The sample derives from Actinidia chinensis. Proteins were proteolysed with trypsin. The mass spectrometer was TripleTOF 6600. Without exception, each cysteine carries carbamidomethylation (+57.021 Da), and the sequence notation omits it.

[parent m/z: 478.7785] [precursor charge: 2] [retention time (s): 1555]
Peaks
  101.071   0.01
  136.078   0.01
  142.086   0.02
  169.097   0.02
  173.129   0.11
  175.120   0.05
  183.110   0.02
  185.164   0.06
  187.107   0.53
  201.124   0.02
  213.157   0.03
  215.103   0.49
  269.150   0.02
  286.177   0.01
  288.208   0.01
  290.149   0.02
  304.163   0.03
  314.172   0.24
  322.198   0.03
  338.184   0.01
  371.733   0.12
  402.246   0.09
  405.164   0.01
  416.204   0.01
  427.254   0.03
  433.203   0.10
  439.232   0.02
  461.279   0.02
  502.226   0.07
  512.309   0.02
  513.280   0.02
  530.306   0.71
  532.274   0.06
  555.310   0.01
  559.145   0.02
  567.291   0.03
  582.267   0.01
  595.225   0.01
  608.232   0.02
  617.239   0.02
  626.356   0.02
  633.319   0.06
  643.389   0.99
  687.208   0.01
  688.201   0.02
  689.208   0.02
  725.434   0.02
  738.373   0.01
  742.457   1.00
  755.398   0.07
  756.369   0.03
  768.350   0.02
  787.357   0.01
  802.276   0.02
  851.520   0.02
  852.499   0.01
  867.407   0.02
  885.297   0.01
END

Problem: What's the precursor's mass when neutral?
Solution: 955.542 Da, obtained as 2 × (m/z − 1.00728).

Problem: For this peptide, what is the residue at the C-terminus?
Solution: Arginine, symbol R.

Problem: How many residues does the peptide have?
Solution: It contains 8 residues.

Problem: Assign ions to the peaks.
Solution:
175.120 y1 +R
402.246 y3 +NL
530.306 y4 +Q
643.389 y5 +I
322.198 y5(2+)
742.457 y6 +V
371.733 y6(2+)
215.103 b2 +DV
314.172 b3 +V
427.254 b4 +I
555.310 b5 +Q
513.280 y4-17
725.434 y6-17
187.107 a2
286.177 a3
101.071 Q immonium

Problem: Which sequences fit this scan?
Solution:
* DVVIQNLR: firm

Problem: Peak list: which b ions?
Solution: b2, b3, b4 and b5.